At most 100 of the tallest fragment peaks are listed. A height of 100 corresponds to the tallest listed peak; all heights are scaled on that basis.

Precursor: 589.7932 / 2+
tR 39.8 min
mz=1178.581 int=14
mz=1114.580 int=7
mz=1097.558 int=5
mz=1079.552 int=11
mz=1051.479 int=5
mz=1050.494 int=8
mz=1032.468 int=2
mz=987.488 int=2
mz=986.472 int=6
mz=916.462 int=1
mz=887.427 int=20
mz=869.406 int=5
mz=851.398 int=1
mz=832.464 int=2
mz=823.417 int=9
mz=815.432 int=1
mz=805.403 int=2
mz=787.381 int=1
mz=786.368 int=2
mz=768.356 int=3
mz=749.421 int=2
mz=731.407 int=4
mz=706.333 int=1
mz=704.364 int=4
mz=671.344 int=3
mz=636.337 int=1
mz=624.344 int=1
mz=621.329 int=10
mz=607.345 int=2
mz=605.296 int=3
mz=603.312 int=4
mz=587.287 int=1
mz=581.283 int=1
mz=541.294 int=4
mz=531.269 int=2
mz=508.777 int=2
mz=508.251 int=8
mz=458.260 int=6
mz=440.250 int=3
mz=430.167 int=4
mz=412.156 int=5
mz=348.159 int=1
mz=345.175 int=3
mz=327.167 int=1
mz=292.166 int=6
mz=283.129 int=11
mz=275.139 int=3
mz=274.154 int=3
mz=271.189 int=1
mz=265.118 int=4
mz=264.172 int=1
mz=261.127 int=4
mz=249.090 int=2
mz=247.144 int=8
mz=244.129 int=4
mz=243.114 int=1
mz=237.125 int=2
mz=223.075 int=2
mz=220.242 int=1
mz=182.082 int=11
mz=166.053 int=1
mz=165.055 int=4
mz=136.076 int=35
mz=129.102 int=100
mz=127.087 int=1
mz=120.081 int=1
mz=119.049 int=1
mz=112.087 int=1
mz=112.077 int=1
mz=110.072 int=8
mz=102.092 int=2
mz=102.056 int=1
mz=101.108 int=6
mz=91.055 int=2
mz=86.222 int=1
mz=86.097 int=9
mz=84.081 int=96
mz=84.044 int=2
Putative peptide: KYTDKIM(ox)TY, probability 99%
Molecular formula: C53H83N11O17S; Theoretical neutral mass: 1177.5689 Da; Precursor mass error: +2.5 ppm; Protein match: Cytosolic purine 5'-nucleotidase (NT5C2, P49902); Taxon: Homo sapiens; Observed mass: 1177.572 Da
Assigned peaks: 84.081 imm(K-NH3); 136.076 imm(Y); 887.427 y(7); 1178.581 p; 182.082 y(1); 283.129 y(2); 86.097 imm(L/I); 823.417 y(7)-CH4SO; 292.166 b(2); 458.260 internal TDKI; 101.108 a(1); 412.156 y(3)-H2O; 869.406 y(7)-H2O; 430.167 y(3); 265.118 y(2)-H2O; 731.407 b(6)-H2O; 671.344 y(5); 345.175 internal TDK; 768.356 y(6)-H2O; 275.139 b(2)-NH3; 274.154 b(2)-H2O; 786.368 y(6); 832.464 b(7)-CH4SO; 1032.468 y(8)-H2O; 607.345 y(5)-CH4SO; 749.421 b(6); 264.172 a(2); 581.283 p-NH3++; 327.167 y(5)-H2O++; 636.337 b(5)

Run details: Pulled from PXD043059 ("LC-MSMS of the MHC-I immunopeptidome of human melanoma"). The sample was prepared from Homo sapiens. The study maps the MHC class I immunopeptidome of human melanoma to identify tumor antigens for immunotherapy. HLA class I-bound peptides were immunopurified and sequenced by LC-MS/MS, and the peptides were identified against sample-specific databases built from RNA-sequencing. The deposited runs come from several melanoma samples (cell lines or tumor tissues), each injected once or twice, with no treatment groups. Conditions of this sample: extract: MHC class I immunoprecipitated peptides. Measurement was carried out with no protease digestion. Measured on orbitrap.